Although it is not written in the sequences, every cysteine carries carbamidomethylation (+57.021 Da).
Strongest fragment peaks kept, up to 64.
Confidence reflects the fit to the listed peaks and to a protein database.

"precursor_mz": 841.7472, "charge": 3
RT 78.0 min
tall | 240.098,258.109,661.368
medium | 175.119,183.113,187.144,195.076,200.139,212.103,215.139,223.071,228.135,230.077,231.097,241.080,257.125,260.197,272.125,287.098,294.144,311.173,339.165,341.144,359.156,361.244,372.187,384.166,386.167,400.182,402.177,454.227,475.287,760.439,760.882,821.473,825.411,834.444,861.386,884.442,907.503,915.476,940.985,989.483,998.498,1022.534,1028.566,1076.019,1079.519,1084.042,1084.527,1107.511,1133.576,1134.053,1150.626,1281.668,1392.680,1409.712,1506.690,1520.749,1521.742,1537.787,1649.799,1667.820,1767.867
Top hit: EQVGDNITEQQMKDFVWNTLK
Conf.: 0.99
Also possible: nothing close
Elemental formula: C110H171N29O37S; Calculated monoisotopic mass: 2522.2111 Da; Error: +3.4 ppm; Matched intensity: 74%; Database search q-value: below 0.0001; Observed mass: 2522.220 Da
Assigned peaks: 187.144 = internal-IT-CO, 200.139 = internal-QV-CO, 215.139 = internal-IT, 228.135 = internal-QV, 230.077 = internal-DN, 231.097 = internal-TE, 240.098 = b2-H2O, 241.080 = b2-NH3, 257.125 = internal-QQ, 258.109 = b2, 260.197 = y2, 272.125 = internal-VGD, 287.098 = internal-GDN, 339.165 = b3-H2O, 341.144 = internal-TEQ-H2O, 359.156 = internal-TEQ, 361.244 = y3, 384.166 = internal-WNT-H2O, 386.167 = internal-EQQ, 400.182 = internal-QVGD, 402.177 = internal-WNT, 475.287 = y4, 661.368 = y5, 760.439 = y6, 760.882 = y12-NH3++, 825.411 = y13-NH3++, 884.442 = y14++, 907.503 = y7, 940.985 = y15++, 989.483 = y16-NH3++, 1022.534 = y8, 1084.042 = y18++, 1133.576 = y19++, 1150.626 = y9, 1281.668 = y10, 1409.712 = y11, 1520.749 = y12-NH3, 1521.742 = y12-NH3 isotope, 1537.787 = y12, 1649.799 = y13-NH3, 1767.867 = y14

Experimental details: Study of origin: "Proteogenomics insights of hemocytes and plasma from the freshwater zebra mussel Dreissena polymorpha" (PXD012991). The material is from Dreissena polymorpha. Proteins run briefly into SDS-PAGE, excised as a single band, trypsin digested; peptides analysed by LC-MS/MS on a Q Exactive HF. Digest: trypsin.